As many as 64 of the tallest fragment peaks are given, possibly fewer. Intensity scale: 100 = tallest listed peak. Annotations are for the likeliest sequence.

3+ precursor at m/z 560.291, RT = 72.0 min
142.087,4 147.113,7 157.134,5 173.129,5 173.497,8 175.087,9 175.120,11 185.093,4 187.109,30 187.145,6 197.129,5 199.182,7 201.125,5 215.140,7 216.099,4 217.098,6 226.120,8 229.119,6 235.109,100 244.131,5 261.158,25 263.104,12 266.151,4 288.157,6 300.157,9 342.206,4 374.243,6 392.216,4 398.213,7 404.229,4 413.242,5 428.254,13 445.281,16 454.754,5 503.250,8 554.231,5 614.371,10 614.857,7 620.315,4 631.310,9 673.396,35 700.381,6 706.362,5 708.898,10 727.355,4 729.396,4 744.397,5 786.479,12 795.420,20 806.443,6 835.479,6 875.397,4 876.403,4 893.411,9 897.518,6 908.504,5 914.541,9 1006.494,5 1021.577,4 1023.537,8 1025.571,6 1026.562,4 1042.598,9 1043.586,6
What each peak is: y1 at 147.11, y2 at 261.16, y3 at 374.24, y4 at 445.28, y6 at 673.40, y7 at 786.48, y8 at 914.54, y9 at 1042.60, y10++ at 614.86, y12++ at 708.90, b2 at 263.10, b7 at 893.41, b8 at 1006.49, y2-NH3 at 244.13, y4-NH3 at 428.25, y8-NH3 at 897.52, y9-NH3 at 1025.57, y12-NH3++ at 700.38, b7-H2O at 875.40, a2 at 235.11, ID-CO internal at 201.13, ID internal at 229.12, TK(cm) internal at 288.16, IDA internal at 300.16, IID internal at 342.21, IIDA internal at 413.24, STK(cm)Q internal at 503.25, b7-H2O 13C at 876.40
What it could be:
* DFSTK(cm)QQIIDAINK: medium, 75%
* another sequence or form: very low, 25%

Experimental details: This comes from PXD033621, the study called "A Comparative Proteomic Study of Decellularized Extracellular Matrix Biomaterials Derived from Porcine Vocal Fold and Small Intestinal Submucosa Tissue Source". Material from Sus scrofa was analysed. Recorded for this sample: material: vocal fold; treatment: decellularized. Digestion protease: trypsin. Spectra were acquired on Orbitrap Fusion.